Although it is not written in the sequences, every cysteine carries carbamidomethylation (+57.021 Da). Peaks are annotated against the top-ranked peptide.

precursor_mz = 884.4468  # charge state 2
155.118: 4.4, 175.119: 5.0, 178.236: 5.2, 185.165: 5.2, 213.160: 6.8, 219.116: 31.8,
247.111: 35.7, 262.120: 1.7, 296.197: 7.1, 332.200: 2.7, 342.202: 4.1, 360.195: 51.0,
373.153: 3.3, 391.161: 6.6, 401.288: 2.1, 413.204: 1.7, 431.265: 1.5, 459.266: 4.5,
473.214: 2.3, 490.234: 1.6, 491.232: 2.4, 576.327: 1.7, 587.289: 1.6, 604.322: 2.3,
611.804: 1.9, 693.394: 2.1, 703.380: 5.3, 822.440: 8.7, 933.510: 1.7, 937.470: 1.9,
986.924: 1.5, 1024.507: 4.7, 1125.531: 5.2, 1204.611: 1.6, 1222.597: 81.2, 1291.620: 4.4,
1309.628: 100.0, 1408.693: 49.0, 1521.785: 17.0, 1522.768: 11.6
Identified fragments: y1 175.119 | y3 401.288 | y5 693.394 | y6 822.440 | y7 937.470 | y8 1024.507 | y9 1125.531 | y10 1222.597 | y10++ 611.804 | y11 1309.628 | y12 1408.693 | y13 1521.785 | b2 247.111 | b3 360.195 | b4 459.266 | y11-H2O 1291.620 | b3-CH4SO 296.197 | a2 219.116 | a3 332.200 | int(VL-CO) 185.165 | int(VL) 213.160
Leading candidate: M[Oxidation]VLVSPTSDEYELLR
P(correct): 0.99
Modified residues: oxidation on M1; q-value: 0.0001; Source protein: GTP-binding protein 1 (LOC113504522, A0A7E5WPH0); Taxon: Trichoplusia ni

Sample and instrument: The study's record names Spodoptera frugiperda and Trichoplusia ni. Sample conditions: strain: High Five; material: cells; extract: tryptic peptides, high pH reversed-phase prefractionated; method: MaxQuant Andromeda peak list, HCD FTMS. Protease: trypsin. Where isotope peaks gave a fragment's charge, it was converted to its singly charged m/z.